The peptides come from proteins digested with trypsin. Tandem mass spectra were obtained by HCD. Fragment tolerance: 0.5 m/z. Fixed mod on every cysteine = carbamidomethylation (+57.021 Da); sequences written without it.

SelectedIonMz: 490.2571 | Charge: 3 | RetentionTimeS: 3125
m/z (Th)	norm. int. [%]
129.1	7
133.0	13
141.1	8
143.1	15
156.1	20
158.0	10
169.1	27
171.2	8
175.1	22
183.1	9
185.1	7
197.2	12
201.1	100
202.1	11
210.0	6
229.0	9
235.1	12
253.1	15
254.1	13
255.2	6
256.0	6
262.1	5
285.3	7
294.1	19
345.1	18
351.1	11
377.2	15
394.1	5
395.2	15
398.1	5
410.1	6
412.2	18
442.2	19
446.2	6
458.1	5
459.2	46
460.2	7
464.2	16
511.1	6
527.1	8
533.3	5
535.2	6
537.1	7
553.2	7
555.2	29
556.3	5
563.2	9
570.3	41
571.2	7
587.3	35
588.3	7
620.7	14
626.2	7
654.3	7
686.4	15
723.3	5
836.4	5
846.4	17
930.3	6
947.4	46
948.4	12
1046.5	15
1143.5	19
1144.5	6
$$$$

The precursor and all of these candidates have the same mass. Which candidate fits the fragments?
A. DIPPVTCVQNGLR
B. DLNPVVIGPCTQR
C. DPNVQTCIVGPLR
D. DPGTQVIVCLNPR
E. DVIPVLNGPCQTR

Chosen: A (DIPPVTCVQNGLR). A count of matched b and y ions gives 12 for A, 5 for B, 4 for C, 1 for D and 3 for E.

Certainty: 0.99
Peak identities:
y1 +R: 175.1
y3 +GL: 345.1
y4 +N: 459.2
y5 +Q: 587.3
y5++: 294.1
y6 +V: 686.4
y7 +C: 846.4
y8 +T: 947.4
y9 +V: 1046.5
y10 +P: 1143.5
y11++ +P: 620.7
b2 +DI: 229.0
y1-NH3: 158.0
y5-NH3: 570.3
a2: 201.1
a4: 395.2
y4-NH3 or b8++: 442.2
b10++ or y10-H2O++: 563.2
y4 M+1: 460.2
y5-NH3 M+1: 571.2
y5 M+1: 588.3
y8 M+1: 948.4
y10 M+1: 1144.5